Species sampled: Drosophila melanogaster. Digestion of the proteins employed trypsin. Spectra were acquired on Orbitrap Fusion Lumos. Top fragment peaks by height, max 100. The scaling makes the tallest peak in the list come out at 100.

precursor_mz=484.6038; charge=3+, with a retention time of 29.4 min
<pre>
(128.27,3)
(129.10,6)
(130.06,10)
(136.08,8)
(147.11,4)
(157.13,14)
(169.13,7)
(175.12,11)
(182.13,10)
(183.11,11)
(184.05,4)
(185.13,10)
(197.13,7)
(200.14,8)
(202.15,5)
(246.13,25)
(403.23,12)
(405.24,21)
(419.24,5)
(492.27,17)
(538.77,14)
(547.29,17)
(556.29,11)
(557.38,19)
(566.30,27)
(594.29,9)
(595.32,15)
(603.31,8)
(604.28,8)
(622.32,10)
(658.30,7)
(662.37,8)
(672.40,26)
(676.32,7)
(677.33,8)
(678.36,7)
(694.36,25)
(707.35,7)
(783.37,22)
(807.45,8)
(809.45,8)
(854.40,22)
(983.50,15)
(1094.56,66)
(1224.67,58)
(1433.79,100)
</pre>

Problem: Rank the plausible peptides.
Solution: QVLQSSHDGLVIR
How sure: 0.99

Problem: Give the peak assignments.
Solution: {"y10-NH3": 1094.56, "y11": 1224.67, "y6": 672.40, "y7++": 405.24, "y5": 557.38, "y9++": 492.27, "y10-H2O++": 547.29, "y10++": 556.29, "y1": 175.12, "a2": 200.14, "y12++": 662.37, "y7": 809.45}